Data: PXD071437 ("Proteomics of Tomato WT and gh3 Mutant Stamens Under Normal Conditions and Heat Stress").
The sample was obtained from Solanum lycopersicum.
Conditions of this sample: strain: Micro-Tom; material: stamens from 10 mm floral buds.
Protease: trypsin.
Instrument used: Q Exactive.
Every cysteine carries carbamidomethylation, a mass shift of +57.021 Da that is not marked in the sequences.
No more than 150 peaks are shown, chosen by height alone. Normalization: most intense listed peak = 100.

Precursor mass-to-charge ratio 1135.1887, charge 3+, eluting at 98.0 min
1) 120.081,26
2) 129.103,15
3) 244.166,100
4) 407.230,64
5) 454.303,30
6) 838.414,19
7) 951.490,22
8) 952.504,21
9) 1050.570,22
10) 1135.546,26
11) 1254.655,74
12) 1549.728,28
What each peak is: 120.081 immonium F; 129.103 y1-H2O; 244.166 y2; 407.230 y3; 838.414 y7; 951.490 y8; 1050.570 y9; 1254.655 y11
Peptide call: VTAGSVDQSDGNFLDEDQEAAGFVLTCVAYPK, about even, 60%
Neutral mass: 3402.544 Da